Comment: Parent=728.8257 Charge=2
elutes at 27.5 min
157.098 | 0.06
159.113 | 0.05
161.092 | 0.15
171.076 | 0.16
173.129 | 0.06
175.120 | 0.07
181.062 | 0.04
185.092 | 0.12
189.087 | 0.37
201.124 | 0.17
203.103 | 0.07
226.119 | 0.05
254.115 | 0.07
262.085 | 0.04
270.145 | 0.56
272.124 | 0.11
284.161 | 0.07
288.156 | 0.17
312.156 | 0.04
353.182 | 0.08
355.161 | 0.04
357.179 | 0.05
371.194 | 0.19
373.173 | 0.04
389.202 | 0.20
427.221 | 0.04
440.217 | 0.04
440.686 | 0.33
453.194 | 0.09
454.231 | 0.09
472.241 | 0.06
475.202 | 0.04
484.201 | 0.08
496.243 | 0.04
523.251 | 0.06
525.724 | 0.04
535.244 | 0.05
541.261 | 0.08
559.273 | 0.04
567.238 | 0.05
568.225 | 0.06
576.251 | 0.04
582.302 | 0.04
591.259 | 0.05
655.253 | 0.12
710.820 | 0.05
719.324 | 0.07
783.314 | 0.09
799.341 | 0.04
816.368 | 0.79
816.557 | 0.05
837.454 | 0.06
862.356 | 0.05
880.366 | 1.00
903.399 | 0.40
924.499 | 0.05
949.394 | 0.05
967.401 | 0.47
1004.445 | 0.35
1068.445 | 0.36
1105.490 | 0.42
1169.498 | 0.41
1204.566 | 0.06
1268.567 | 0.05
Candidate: TSVTTSPQSDM[+15.9949]MR
Conf.: uncertain, 55%
Alternative assignments: TSVTTSPQSDMM[+15.9949]R (uncertain, 40%)
Same sequence; the site is what is uncertain.
Protein match: Germinal-center associated nuclear protein (MCM3AP, O60318)
Assignments for the first candidate:
175.120,y1
453.194,y3
568.225,y4
655.253,y5
783.314,y6
880.366,y7
440.686,y7++
967.401,y8
484.201,y8++
1068.445,y9
1169.498,y10
1268.567,y11
189.087,b2
288.156,b3
389.202,b4
1004.445,b10
591.259,y5-CH4SO
816.368,y7-CH4SO
862.356,y7-H2O
903.399,y8-CH4SO
949.394,y8-H2O
475.202,y8-H2O++
525.724,y9-H2O++
1105.490,y10-CH4SO
576.251,y10-H2O++
1204.566,y11-CH4SO
171.076,b2-H2O
270.145,b3-H2O
371.194,b4-H2O
472.241,b5-H2O
559.273,b6-H2O
161.092,a2
157.098,internal-SP-CO
173.129,internal-VT-CO
185.092,internal-SP
201.124,internal-VT
203.103,internal-TT
226.119,internal-PQ

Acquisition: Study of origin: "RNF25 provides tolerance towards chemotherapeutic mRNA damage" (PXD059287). Material from Homo sapiens was analysed. The sample: strain: HAP1; material: cells; dose: 5 µM; time: 4 hours; extract: diGly (ubiquitin remnant) peptide enrichment. The proteins had been digested by trypsin. Precursors were fragmented using HCD; instrument: Q Exactive Plus.